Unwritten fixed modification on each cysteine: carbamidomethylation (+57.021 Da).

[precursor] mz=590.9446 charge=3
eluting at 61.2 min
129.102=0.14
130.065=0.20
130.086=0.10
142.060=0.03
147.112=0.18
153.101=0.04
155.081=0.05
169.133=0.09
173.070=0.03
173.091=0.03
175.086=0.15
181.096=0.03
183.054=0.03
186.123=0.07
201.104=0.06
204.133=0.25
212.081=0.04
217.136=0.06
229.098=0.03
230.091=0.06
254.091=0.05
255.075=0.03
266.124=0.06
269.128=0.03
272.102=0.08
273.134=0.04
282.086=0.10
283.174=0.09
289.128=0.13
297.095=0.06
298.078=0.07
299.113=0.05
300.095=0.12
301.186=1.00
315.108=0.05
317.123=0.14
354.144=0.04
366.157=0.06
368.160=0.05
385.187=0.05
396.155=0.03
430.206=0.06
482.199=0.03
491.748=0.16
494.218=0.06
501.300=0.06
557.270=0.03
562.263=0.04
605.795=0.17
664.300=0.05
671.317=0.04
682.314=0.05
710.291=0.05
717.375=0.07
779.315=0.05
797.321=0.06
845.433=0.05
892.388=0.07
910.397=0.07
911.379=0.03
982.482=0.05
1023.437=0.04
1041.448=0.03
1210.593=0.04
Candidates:
  NW[Oxidation]LMPMHQTDSLPGK (0.99)
Chemical formula: C77H119N21O23S2; Monoisotopic mass: 1769.8229 Da; Explained intensity: 63%; Backbone bonds with an ion: 11 of 14
Peak identities: y1-H2O+ at 129.102 | y1-NH3+ at 130.086 | y1+ at 147.112 | int PG at 155.081 | y2-H2O+ at 186.123 | int MP-CO at 201.104 | y2+ at 204.133 | int MP at 229.098 | int HQ at 266.124 | y3-H2O+ at 283.174 | a2+ at 289.128 | b2-H2O+ at 299.113 | b2-NH3+ at 300.095 | y3+ at 301.186 | b2+ at 317.123 | int PMH at 366.157 | b3+ at 430.206 | int HQTD at 482.199 | y9++ at 491.748 | int PMHQ at 494.218 | y5+ at 501.300 | y10++ at 557.270 | y11++ at 605.795 | y12++ at 671.317 | int PMHQTD at 710.291 | y7+ at 717.375 | y8+ at 845.433 | y9+ at 982.482 | y11+ at 1210.593

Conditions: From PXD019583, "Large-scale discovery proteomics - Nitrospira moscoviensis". Sample organism: Nitrospira moscoviensis. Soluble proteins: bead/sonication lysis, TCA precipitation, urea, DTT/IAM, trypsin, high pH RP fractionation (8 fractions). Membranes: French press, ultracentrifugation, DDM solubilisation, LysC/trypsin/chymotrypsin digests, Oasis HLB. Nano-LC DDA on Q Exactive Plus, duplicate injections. enzyme=trypsin.